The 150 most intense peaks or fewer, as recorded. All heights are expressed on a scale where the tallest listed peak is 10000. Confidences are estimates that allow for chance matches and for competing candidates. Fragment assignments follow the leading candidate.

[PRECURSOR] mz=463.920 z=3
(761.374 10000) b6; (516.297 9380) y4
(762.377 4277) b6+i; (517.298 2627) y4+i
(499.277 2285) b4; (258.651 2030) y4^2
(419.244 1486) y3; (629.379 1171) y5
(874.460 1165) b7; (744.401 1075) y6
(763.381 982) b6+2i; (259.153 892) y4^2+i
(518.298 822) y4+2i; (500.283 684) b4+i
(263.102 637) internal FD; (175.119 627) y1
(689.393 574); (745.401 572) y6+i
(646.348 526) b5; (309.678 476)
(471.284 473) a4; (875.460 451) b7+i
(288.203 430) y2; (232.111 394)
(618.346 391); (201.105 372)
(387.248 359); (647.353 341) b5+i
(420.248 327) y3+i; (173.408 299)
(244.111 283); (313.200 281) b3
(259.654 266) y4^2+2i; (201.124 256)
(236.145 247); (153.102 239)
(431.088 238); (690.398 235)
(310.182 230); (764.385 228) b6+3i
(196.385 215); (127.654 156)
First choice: RVGWFDLPMLR
Conf.: confident, 99%
Molecular formula: C65H100N18O14S
Theoretical neutral mass: 1388.7387 Da
Protein match: Adenylosuccinate synthetase (purA, A0A0D8FY96)
Position in protein: 306-316
Observed mass: 1388.738 Da
Order not fixed by the main ion series: R1-G3

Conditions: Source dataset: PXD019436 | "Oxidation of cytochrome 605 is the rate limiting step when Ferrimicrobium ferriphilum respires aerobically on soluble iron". Organism: Ferrimicrobium acidiphilum DSM 19497. Conditions of this sample: strain: DSM 19497; material: cells. Cleaved with trypsin. Fragmentation by HCD; spectra measured on Orbitrap Fusion.